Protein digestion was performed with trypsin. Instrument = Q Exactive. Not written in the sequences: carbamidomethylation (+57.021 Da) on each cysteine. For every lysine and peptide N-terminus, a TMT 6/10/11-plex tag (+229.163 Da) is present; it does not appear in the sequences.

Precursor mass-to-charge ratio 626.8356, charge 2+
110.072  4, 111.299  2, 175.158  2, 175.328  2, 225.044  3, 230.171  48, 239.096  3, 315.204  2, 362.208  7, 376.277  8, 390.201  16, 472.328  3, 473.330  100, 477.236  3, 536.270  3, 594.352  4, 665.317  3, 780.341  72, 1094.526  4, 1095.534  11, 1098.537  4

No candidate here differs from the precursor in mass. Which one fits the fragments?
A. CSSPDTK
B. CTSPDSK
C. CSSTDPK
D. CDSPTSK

C, CSSTDPK.

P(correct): 98%
Peak labels: 230.171 is tag ion, 362.208 is a1+, 376.277 is y1+, 390.201 is b1+, 473.330 is y2+, 477.236 is b2+, 536.270 is a3+, 665.317 is b4+, 780.341 is b5+